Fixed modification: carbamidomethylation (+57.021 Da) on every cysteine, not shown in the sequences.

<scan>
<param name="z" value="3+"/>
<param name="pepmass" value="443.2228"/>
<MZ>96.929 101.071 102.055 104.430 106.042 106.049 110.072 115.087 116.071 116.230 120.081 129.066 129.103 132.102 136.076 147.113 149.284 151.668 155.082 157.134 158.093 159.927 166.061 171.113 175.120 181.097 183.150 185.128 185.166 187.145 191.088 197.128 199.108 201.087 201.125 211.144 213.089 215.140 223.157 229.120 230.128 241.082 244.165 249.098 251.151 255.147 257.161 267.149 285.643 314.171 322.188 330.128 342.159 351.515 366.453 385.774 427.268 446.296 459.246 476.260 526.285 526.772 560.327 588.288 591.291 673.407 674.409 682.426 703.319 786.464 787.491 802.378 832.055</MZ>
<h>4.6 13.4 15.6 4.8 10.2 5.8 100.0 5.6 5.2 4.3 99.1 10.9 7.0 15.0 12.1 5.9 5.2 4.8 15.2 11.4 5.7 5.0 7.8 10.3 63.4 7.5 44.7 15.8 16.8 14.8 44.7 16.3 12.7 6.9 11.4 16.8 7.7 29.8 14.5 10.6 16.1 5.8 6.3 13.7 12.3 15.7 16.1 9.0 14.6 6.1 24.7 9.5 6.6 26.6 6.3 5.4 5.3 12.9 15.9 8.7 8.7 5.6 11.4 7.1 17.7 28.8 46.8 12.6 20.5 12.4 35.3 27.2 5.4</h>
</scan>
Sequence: AGFHLVDEHFR - firm
Elemental formula: C61H86N18O16; Theoretical neutral mass: 1326.6469 Da; Cleavages seen: 8 of 10; Protein: Glucose-6-phosphate isomerase (pgi, A0ABY3Z9F7); Location: 298-308; Organism: Streptomyces rimosus; Termini: one end was not made by the enzyme; Residues whose order the peaks leave open: A1-G2, H4-L5
Annotated peaks: 110.072 = imm H; 120.081 = imm F; 175.120 = y1; 802.378 = y6; 351.515 = y8^3+; 322.188 = y2; 703.319 = y5; 591.291 = y9-H2O^2+; 230.128 = y3^2+; 459.246 = y3; 102.055 = imm E; 285.643 = y4-H2O^2+; 101.071 = a2; 129.066 = b2; 526.285 = b5; 588.288 = y4; 342.159 = internal GFH; 158.093 = y1-NH3; 526.772 = y8^2+

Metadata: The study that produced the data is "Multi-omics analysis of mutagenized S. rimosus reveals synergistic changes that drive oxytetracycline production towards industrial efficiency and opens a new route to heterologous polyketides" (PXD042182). Sample organism: Streptomyces rimosus subsp. rimosus. Conditions of this sample: material: cells. Proteins were digested with trypsin. Note that the instrument was Q Exactive HF. These are deconvoluted peaks, so an ion of higher charge, the precursor included, can appear at its 1+ m/z.